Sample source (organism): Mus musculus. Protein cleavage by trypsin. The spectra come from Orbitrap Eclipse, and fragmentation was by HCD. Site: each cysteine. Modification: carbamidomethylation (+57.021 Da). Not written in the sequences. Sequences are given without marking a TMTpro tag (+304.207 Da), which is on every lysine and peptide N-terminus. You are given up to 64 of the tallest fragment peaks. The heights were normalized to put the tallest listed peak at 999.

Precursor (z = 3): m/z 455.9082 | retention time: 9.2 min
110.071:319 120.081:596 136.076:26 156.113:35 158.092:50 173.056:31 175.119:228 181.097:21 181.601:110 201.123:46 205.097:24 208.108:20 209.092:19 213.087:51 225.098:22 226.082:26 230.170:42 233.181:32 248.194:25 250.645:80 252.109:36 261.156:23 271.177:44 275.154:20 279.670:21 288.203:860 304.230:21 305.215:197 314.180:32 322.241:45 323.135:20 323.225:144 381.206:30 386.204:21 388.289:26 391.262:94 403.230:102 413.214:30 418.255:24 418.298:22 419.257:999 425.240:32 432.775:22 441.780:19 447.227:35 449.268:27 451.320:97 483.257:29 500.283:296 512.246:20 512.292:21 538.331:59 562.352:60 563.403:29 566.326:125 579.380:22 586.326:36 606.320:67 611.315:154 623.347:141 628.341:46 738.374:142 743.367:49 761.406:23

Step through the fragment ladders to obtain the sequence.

Since the precursor at m/z 455.9082 has charge 3+, its neutral mass is 1364.703 Da.

y ladder as read from the C-terminus, with water plus a proton (19.018) as the base:
y1 175.119: +156.101 = R
y2 288.203: +113.084 = L/I
y3 403.230: +115.027 = D
y4 500.283: +97.053 = P
y5 628.341: +128.058 = Q
y6 743.367: +115.026 = D
From: last y ion; to: whole peptide (MH+); difference: 622.34 = residues left unassigned

The b-ion series, read from the N-terminus, with a start of 1.007 (one proton):
b1 419.257: +418.250 = N with the terminal +304.21
b2 566.326: +147.069 = F
b3 623.347: +57.021 = G
b4 738.374: +115.027 = D

Matched peptide: NFGDQPDIR. Calculated mass: 1364.701 Da. The masses do not tell L from I, so that choice is not read from the ladders.

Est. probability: 0.99
Ion assignments:
175.119  y1 +R
288.203  y2 +I
403.230  y3 +D
500.283  y4 +P
250.645  y4^2+
628.341  y5 +Q
743.367  y6 +D
419.257  b1 +N
566.326  b2 +F
623.347  b3 +G
738.374  b4 +D
158.092  y1-NH3
271.177  y2-NH3
386.204  y3-NH3
483.257  y4-NH3
611.315  y5-NH3
606.320  b3-NH3
391.262  a1
538.331  a2
173.056  int(GD)
205.097  int(FG)
213.087  int(PD)
120.081  immonium F
305.215  cleaved tag